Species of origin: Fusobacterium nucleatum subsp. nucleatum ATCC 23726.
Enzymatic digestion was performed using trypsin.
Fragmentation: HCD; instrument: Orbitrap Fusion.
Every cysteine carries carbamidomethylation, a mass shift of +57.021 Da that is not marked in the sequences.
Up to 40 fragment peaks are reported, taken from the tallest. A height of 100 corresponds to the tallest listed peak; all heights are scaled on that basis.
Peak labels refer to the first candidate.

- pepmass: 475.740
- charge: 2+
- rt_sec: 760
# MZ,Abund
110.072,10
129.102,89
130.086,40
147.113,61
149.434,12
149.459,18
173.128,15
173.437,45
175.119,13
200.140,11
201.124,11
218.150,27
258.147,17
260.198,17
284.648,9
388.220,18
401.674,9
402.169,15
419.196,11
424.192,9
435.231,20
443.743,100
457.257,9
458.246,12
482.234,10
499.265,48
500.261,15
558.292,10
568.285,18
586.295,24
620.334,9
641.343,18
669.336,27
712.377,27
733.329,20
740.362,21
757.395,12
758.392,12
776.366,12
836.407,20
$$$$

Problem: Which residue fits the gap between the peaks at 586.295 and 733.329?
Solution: The observed gap, 147.034, agrees with the residue mass of methionine (M) with oxidation, 147.035.

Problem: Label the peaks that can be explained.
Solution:
* 147.113 = y1 +K
* 218.150 = y2 +A
* 499.265 = b4
* 586.295 = b5 +S
* 733.329 = b6 +M[Oxidation]
* 129.102 = y1-18
* 130.086 = y1-17
* 200.140 = y2-18
* 201.124 = y2-17
* 388.220 = y4-64
* 776.366 = y7-18
* 482.234 = b4-17
* 568.285 = b5-18
* 284.648 = b5-18^2
* 669.336 = b6-64
* 443.743 = prec-64^2

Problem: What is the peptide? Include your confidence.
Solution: RINDSM[Oxidation]AK
How sure: 99%
Not ruled out: nothing close

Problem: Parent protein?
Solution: Nucleotide sugar dehydrogenase (wbtE, D5RFH2), residues 287 to 294.

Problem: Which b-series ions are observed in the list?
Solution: b4, b5 and b6.